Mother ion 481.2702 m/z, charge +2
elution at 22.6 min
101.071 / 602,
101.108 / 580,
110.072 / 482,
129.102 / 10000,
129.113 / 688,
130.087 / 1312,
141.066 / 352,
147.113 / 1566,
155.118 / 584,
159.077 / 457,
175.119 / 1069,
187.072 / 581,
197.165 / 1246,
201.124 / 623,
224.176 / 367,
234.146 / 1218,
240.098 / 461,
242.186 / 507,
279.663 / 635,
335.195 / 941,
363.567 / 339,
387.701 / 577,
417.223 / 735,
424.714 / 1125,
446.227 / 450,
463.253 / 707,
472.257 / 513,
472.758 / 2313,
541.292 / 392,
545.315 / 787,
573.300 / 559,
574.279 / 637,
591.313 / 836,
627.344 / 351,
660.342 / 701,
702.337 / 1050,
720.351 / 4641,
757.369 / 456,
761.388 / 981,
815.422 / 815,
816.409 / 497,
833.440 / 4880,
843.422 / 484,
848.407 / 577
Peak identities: 147.113 (y1+ +K); 234.146 (y2+ +S); 335.195 (y3+ +T); 463.253 (y4+ +Q); 591.313 (y5+ +Q); 720.351 (y6+ +E); 833.440 (y7+ +L); 417.223 (y7++); 242.186 (b2+ +KL); 627.344 (b5+ +EQQ); 815.422 (b7+ +TS); 129.102 (y1-H2O+); 130.087 (y1-NH3+); 446.227 (y4-NH3+); 573.300 (y5-H2O+); 574.279 (y5-NH3+); 702.337 (y6-H2O+); 816.409 (y7-NH3+); 224.176 (b2-H2O+); 101.108 (a1+); 472.758 (parent-NH3++); 101.071 (imm Q)
Best match: KLEQQTSK
Confidence in the match: secure, 99%
Lower-ranked matches: none
Modifications: none; Formula: C40H72N12O15; Precursor mass error: +1.9 ppm; Order not shown by the fragments: none

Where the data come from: Enzyme: trypsin. Acquired on Q Exactive with HCD.